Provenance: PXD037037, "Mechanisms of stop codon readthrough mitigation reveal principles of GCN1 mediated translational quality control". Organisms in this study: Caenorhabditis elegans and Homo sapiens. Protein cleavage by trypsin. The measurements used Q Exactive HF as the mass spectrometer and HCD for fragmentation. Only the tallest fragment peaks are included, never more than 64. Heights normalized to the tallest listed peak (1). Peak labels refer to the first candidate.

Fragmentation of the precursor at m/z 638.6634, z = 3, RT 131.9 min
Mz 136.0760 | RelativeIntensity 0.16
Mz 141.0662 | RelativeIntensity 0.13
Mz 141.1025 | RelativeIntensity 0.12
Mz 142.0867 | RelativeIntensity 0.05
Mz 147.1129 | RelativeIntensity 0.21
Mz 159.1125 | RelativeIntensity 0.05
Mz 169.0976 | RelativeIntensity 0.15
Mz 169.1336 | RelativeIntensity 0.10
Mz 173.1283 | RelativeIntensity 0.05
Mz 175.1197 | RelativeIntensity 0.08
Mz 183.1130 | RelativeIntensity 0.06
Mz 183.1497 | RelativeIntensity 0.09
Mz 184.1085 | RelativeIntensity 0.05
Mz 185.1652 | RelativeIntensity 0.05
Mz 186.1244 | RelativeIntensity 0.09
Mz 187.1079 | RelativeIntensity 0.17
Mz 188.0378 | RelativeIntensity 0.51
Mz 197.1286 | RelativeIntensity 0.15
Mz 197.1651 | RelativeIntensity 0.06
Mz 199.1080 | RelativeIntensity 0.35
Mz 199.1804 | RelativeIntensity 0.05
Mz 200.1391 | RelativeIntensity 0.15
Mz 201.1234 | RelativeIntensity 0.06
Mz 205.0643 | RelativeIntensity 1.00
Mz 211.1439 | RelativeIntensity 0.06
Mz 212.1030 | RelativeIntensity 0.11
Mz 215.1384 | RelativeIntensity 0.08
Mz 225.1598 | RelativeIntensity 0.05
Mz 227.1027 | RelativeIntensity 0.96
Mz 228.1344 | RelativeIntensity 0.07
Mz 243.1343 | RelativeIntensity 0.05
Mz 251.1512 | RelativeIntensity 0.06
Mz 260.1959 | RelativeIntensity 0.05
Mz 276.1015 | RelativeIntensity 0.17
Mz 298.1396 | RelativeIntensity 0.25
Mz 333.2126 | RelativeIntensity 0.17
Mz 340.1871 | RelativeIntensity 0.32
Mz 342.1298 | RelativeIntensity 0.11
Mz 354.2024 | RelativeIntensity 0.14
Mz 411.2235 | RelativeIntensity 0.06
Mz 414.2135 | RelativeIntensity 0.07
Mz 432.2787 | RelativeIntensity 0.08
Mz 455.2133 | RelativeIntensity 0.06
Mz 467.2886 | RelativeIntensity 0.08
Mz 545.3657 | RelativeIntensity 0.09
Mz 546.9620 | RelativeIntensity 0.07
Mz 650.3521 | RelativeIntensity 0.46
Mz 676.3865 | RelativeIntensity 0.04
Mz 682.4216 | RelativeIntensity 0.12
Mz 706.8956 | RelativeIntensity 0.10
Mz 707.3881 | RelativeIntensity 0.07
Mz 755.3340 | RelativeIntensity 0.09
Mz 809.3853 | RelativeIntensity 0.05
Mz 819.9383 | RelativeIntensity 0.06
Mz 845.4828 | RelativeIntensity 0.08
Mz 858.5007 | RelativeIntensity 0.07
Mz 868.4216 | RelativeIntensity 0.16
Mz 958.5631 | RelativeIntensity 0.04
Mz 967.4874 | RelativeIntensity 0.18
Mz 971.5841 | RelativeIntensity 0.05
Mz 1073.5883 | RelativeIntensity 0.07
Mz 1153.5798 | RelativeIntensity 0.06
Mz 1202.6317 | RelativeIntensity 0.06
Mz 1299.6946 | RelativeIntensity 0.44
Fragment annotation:
| m/z | ion |
|---|---|
| 147.1129 | y1 +K |
| 333.2126 | y2 +K[Carboxymethyl] |
| 432.2787 | y3 +V |
| 545.3657 | y4 +L |
| 682.4216 | y5 +H |
| 845.4828 | y6 +Y |
| 958.5631 | y7 +L |
| 1073.5883 | y8 +D |
| 1202.6317 | y9 +E |
| 1299.6946 | y10 +P |
| 650.3521 | y10++ |
| 706.8956 | y11++ +L |
| 819.9383 | y13++ +PE |
| 546.9620 | y13+++ |
| 205.0643 | b2 +GM[Oxidation] |
| 276.1015 | b3 +A |
| 141.0662 | b2-CH4SO |
| 212.1030 | b3-CH4SO |
| 298.1396 | int(APE) |
| 340.1871 | int(PEL) |
| 342.1298 | int(PED) |
| 411.2235 | int(APEL) |
| 414.2135 | int(LYH) |
| 455.2133 | int(LPED) |
| 755.3340 | int(PEDLYH) |
| 136.0760 | imm. Y |
Call: GM[Oxidation]APELPEDLYHLVK[Carboxymethyl]K
Posterior probability: 70%
Also possible: other, 30%
Precursor neutral mass: 1912.968 Da